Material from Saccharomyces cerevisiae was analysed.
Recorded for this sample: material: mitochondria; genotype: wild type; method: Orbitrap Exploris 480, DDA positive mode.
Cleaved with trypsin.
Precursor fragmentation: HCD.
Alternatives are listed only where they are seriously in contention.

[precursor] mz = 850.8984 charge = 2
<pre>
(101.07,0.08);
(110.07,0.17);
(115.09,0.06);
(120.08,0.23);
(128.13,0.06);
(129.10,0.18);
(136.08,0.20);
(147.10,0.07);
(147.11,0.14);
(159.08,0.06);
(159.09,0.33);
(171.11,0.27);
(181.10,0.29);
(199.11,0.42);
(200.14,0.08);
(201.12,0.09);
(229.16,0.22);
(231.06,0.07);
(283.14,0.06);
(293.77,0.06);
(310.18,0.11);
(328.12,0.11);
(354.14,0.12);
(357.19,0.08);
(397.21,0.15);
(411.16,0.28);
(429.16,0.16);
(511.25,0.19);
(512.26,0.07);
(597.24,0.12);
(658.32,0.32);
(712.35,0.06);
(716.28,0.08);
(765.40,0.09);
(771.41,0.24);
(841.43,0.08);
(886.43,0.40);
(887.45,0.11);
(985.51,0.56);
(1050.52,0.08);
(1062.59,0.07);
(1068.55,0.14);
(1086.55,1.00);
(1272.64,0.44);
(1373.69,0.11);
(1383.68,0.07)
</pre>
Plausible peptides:
#1 DDPTWTVDLFNSYK [0.99]
Elemental formula: C78H109N17O26
Theoretical neutral mass: 1699.7730 Da
Precursor mass error: +5.5 ppm
Matched intensity: 79%
Bond coverage: 12 of 13
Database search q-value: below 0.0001
Order not fixed by the main ion series: none
Fragment matches: 120.08 (F immonium), 129.10 (y1-H2O), 136.08 (Y immonium), 147.11 (y1), 159.09 (W immonium), 171.11 (internal-PT-CO), 181.10 (internal-PT-H2O), 199.11 (internal-PT), 201.12 (internal-TV), 231.06 (b2), 310.18 (y2), 328.12 (b3), 397.21 (y3), 411.16 (b4-H2O), 429.16 (b4), 511.25 (y4), 597.24 (b5-H2O), 658.32 (y5), 716.28 (b6), 771.41 (y6), 886.43 (y7), 985.51 (y8), 1068.55 (y9-H2O), 1086.55 (y9), 1272.64 (y10), 1373.69 (y11)